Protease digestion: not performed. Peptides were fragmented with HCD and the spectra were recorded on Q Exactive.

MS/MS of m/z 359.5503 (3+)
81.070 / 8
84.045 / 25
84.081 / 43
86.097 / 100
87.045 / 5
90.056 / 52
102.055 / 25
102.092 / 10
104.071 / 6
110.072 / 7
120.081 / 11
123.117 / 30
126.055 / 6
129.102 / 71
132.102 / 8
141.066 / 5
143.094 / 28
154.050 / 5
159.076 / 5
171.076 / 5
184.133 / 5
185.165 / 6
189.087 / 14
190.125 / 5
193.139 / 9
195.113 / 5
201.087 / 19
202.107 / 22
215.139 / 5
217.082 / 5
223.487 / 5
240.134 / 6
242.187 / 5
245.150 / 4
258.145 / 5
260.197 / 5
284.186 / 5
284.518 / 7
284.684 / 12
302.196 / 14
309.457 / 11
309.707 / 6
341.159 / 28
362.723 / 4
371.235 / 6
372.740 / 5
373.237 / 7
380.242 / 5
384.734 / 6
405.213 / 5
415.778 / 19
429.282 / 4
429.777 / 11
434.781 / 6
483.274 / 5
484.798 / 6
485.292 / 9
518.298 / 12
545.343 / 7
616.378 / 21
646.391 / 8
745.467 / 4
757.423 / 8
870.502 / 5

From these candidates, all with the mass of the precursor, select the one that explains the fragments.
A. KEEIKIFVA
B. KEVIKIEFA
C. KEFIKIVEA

Best fit: C

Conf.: confident, 99%
Interpreted peaks: 84.045 E-H2O immonium, 84.081 K-NH3 immonium, 86.097 L/I immonium, 90.056 y1, 102.055 E immonium, 120.081 F immonium, 201.087 y2-H2O, 240.134 b2-H2O, 258.145 b2, 371.235 b6-H2O 2+, 380.242 b6 2+, 405.213 b3, 429.777 b7 2+, 485.292 b8-H2O 2+, 518.298 b4, 646.391 b5